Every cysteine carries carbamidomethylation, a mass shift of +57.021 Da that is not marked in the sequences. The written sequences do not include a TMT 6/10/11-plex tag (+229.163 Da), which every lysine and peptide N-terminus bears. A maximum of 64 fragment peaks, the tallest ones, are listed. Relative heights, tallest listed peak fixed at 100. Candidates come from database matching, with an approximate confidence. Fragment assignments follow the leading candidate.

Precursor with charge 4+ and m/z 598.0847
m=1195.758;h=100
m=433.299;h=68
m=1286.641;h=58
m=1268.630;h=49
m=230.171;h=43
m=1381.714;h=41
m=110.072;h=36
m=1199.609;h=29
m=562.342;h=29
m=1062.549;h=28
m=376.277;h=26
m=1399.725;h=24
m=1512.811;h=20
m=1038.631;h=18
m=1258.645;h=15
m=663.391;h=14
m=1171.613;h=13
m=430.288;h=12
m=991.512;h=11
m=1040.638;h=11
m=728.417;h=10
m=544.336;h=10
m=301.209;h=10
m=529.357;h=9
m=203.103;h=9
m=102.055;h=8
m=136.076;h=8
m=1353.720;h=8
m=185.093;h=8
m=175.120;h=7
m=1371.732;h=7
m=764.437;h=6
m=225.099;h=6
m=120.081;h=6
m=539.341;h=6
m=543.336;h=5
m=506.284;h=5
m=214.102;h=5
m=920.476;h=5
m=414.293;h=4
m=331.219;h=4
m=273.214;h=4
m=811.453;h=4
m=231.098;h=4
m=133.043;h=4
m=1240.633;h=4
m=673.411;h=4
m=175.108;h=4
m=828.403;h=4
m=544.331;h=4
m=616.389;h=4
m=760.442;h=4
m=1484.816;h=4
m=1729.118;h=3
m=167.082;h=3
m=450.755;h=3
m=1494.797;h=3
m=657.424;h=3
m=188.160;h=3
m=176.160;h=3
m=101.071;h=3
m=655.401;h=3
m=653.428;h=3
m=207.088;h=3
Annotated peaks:
- 376.277: y1+
- 433.299: y2+
- 562.342: y3+
- 663.391: y4+
- 764.437: y5+
- 331.219: b1+
- 430.288: b2+
- 529.357: b3+
- 616.389: b4+
- 673.411: b5+
- 760.442: b6+
- 920.476: b7+
- 991.512: b8+
- 1062.549: b9+
- 1199.609: b10+
- 1286.641: b11+
- 1399.725: b12+
- 1512.811: b13+
- 544.331: y3-H2O+
- 655.401: b5-H2O+
- 1268.630: b11-H2O+
- 1381.714: b12-H2O+
- 1494.797: b13-H2O+
- 1171.613: a10+
- 1258.645: a11+
- 1371.732: a12+
- 1484.816: a13+
- 175.108: internal TT-CO
- 185.093: internal TT-H2O
- 203.103: internal TT
- 207.088: internal HS-H2O
- 225.099: internal HS
- 231.098: internal TE
- 102.055: E immonium
- 110.072: H immonium
- 133.043: C(cam) immonium
- 230.171: tag ion
Candidate: TVVSGSCAAHSLLITTEGK
Confidence: very high, 99%
Chemical formula: C97[13C]8H179N25[15N]2O33S
Monoisotopic mass: 2388.3088 Da
Protein: Protein RCC2 (RCC2, Q9P258)
Position in protein: 152-170
Species: Homo sapiens
Order not shown by the fragments: none

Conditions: The sample is from Homo sapiens. Proteins were proteolysed with trypsin. Note that the instrument was Q Exactive HF-X. Fragment peaks have been charge-reduced to 1+ wherever their charge could be determined.